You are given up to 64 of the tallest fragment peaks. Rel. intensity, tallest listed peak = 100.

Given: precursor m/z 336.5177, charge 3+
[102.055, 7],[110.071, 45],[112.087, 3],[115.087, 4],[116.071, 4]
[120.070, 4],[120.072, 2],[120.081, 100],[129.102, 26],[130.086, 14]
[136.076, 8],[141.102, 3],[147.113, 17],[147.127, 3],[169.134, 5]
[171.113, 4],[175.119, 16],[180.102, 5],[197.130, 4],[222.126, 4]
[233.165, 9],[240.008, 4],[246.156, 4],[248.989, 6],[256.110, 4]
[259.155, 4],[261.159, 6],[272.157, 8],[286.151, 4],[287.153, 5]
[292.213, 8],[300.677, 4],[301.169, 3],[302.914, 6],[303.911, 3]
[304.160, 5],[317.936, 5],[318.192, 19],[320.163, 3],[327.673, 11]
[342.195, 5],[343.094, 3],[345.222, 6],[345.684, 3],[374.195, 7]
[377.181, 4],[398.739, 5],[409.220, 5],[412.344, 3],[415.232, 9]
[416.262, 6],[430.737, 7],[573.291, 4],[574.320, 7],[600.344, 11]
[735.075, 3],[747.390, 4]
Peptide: FLM[Oxidation]K[Carbamidomethyl]GPNK (likely)
Observed mass: 1006.531 Da
Fragment ions:
[102.055, 7] "unknown",[110.071, 45] "unknown",[112.087, 3] "unknown",[115.087, 4] "unknown",[116.071, 4] "unknown"
[120.070, 4] "unknown",[120.072, 2] "unknown",[120.081, 100] "imm. F",[129.102, 26] "y(1)-H2O",[130.086, 14] "y(1)-NH3"
[136.076, 8] "unknown",[141.102, 3] "unknown",[147.113, 17] "y(1)",[147.127, 3] "unknown",[169.134, 5] "unknown"
[171.113, 4] "unknown",[175.119, 16] "unknown",[180.102, 5] "unknown",[197.130, 4] "unknown",[222.126, 4] "unknown"
[233.165, 9] "a(2)",[240.008, 4] "unknown",[246.156, 4] "unknown",[248.989, 6] "unknown",[256.110, 4] "unknown"
[259.155, 4] "unknown",[261.159, 6] "b(2)",[272.157, 8] "unknown",[286.151, 4] "unknown",[287.153, 5] "unknown"
[292.213, 8] "unknown",[300.677, 4] "y(5) 2+",[301.169, 3] "unknown",[302.914, 6] "unknown",[303.911, 3] "unknown"
[304.160, 5] "unknown",[317.936, 5] "unknown",[318.192, 19] "unknown",[320.163, 3] "unknown",[327.673, 11] "unknown"
[342.195, 5] "unknown",[343.094, 3] "unknown",[345.222, 6] "unknown",[345.684, 3] "unknown",[374.195, 7] "b(6) 2+"
[377.181, 4] "unknown",[398.739, 5] "y(7)-CH4SO 2+",[409.220, 5] "unknown",[412.344, 3] "unknown",[415.232, 9] "y(4)"
[416.262, 6] "unknown",[430.737, 7] "y(7) 2+",[573.291, 4] "unknown",[574.320, 7] "unknown",[600.344, 11] "y(5)"
[735.075, 3] "unknown",[747.390, 4] "b(6)"

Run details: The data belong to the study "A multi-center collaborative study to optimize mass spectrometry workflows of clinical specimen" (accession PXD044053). Organism(s): Homo sapiens. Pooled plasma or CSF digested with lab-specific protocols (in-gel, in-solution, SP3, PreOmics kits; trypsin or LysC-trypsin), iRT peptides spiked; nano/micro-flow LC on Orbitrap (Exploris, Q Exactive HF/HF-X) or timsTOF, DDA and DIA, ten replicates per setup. The digesting enzyme was trypsin. Fragmentation method: HCD.